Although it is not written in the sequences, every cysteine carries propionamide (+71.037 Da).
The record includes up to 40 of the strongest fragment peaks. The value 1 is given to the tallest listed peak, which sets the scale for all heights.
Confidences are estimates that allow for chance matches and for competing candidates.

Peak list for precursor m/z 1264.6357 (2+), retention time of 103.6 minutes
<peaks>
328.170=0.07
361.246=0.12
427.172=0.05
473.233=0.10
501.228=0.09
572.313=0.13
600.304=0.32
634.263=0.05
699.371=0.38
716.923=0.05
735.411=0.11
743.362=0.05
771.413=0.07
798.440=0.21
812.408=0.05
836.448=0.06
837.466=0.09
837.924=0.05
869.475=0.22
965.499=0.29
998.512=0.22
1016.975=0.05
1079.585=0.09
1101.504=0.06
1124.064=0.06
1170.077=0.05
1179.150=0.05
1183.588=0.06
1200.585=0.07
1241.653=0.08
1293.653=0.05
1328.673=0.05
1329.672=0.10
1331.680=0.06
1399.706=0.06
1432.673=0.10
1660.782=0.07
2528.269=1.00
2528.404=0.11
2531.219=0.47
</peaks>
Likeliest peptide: DGVSAAVVVAEMASYLETM(+15.99)NITLK (99%)
Modified residues: oxidation on M19
Elemental formula: C109H182N26O38S2
Monoisotopic mass: 2527.2550 Da
Error: +0.7 ppm
Intensity explained: 65%
Cleavages seen: 13 of 23
Protein match: Glucose 1,6-bisphosphate synthase (PGM2L1, Q6PCE3)
Protein's organism: Homo sapiens
Order not shown by the fragments: D1-A6, Y15-L16, M19-I21, T22-K24
Matched peaks:
361.246,y(3)+
473.233,a(6)+
501.228,b(6)+
600.304,b(7)+
699.371,b(8)+
735.411,y(6)+
798.440,b(9)+
836.448,y(7)+
869.475,b(10)+
965.499,y(8)+
998.512,b(11)+
1170.077,y(22)-NH3++
1200.585,b(13)+
1241.653,y(10)+
1328.673,y(11)+
1399.706,y(12)+
1432.673,b(15)-H2O+
2528.269,precursor+

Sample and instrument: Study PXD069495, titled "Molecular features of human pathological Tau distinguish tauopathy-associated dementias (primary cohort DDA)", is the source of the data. The sample derives from Homo sapiens. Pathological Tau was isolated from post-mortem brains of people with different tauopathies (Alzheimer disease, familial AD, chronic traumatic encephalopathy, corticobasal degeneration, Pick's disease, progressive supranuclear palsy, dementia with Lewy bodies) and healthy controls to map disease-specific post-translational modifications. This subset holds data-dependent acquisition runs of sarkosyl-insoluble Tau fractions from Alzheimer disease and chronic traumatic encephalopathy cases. Conditions of this sample: material: cerebral cortex; clinical group: chronic traumatic encephalopathy; extract: sarkosyl-insoluble fraction. Proteins were cut into peptides with trypsin. Instrument: timsTOF Pro.